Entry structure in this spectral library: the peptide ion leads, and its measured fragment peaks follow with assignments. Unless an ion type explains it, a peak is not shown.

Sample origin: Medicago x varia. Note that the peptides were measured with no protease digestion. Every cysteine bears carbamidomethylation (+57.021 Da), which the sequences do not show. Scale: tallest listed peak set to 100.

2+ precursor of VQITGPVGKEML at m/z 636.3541
{132.10, 10} y1
{200.14, 10} a2
{211.11, 34} b2-NH3
{228.13, 100} b2
{254.15, 15} int. GPV
{256.13, 10} int. TGP
{263.14, 5} y2
{297.16, 7} int. GKE-H2O
{311.17, 7} int. GPVG
{315.17, 11} int. GKE
{355.20, 8} int. TGPV
{382.24, 11} int. PVGK
{446.20, 8} int. GKEM
{511.29, 6} int. PVGKE
{520.28, 9} y4
{577.30, 17} y5
{773.42, 9} y7
{830.45, 6} y8
How sure: very strong

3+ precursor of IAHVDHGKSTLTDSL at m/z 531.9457
{110.07, 90} imm(H)
{132.10, 100} y1
{157.13, 36} a2
{171.08, 11} int. ST-H2O
{175.07, 17} int. DS-CO
{181.11, 8} int. AH-CO
{185.13, 24} b2
{186.12, 15} int. GK
{187.14, 25} int. TL-CO
{189.09, 14} int. ST
{197.13, 11} int. TL-H2O
{201.12, 23} y2-H2O
{203.07, 18} int. DS
{209.10, 39} int. AH
{209.14, 21} int. HV-CO
{215.14, 19} int. TL
{217.08, 14} int. TD
{219.13, 61} y2
{237.14, 20} int. HV
{253.09, 10} int. DH
{304.18, 10} b3-H2O
{308.17, 11} int. AHV
{322.19, 73} b3
{352.16, 22} int. HVD
{421.25, 10} b4
{423.20, 11} int. AHVD
{429.73, 9} b8 2+
{438.21, 9} int. DHGK
{489.22, 10} int. HVDH
{514.77, 7} b10-H2O 2+
{536.28, 13} b5
{673.34, 8} b6
{730.37, 8} b7
How sure: very strong

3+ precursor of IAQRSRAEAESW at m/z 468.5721
{101.07, 7} imm(Q)
{102.05, 20} imm(E)
{157.13, 17} a2
{159.09, 100} imm(W)
{185.13, 10} b2
{187.09, 8} y1-H2O
{205.10, 46} y1
{292.13, 14} y2
{356.71, 12} b6 2+
{448.24, 8} b8-NH3 2+
{456.75, 51} b8 2+
{492.27, 17} b9 2+
{556.79, 65} b10 2+
{591.30, 10} b11-H2O 2+
{600.31, 13} b11 2+
{895.48, 17} b8-NH3
{966.51, 10} b9-NH3
How sure: very strong

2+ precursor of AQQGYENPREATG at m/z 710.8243
{136.08, 65} imm(Y)
{173.09, 11} int. AT
{177.09, 11} y2
{183.08, 50} b2-NH3
{200.10, 66} b2
{613.30, 11} y6-NH3
{630.32, 93} y6
{744.36, 60} y7
{873.40, 42} y8
{1036.47, 29} y9
{1093.49, 100} y10
{1204.53, 28} y11-NH3
{1221.55, 47} y11
How sure: very strong

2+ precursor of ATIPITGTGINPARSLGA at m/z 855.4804
{173.09, 7} b2
{183.15, 86} int. IP-CO
{201.12, 4} int. SL
{211.14, 43} int. IP
{215.14, 4} int. TI
{268.16, 15} b3-H2O
{294.18, 7} int. TIP-H2O
{312.19, 18} int. TIP
{383.23, 4} b4
{503.29, 5} y5
{654.36, 5} y7-NH3
{671.38, 40} y7
{768.39, 6} y8-NH3
{785.43, 27} y8
{898.51, 9} y9
{955.53, 29} y10
{1056.57, 15} y11
{1113.60, 56} y12
{1197.63, 6} y13-NH3
{1214.65, 100} y13
{1327.72, 20} y14
{1424.78, 74} y15
How sure: very strong